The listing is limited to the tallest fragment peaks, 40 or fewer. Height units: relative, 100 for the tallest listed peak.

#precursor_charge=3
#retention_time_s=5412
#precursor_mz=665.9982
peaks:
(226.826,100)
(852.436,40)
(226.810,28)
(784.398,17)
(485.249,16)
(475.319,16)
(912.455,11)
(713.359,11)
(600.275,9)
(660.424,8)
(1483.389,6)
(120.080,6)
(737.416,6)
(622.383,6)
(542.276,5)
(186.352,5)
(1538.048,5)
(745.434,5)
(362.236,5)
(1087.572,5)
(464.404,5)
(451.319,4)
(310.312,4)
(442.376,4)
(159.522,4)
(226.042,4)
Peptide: (tmtpro)-GIFDDMTQAIDFYR
Reliability: 99%
Not ruled out: n/a
Mods: a TMTpro tag on the N-terminus
Matched intensity: 43%
Bond coverage: 10 of 13
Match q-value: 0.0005
From protein: Type I restriction enzyme endonuclease subunit (hsdR, Q6MH63)
Taxon: Bdellovibrio bacteriovorus
Measured neutral mass: 1994.973 Da
Residues whose order the peaks leave open: M6-T7, F12-R14
Peak identities: 485.249 -> y3; 600.275 -> y4; 713.359 -> y5; 784.398 -> y6; 912.455 -> y7; 362.236 -> b1; 475.319 -> b2; 622.383 -> b3; 737.416 -> b4; 852.436 -> b5; 120.080 -> F immonium

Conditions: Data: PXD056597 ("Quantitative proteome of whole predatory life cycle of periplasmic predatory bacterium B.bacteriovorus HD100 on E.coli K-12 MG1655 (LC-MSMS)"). The sample was obtained from Bdellovibrio bacteriovorus HD100. Sample details: strain: HD100 and K-12 MG1655; material: cell pellet; genotype: wild type; medium: Ca/HEPES buffer. The proteins were cleaved with trypsin. Spectra were acquired on Orbitrap Fusion Lumos.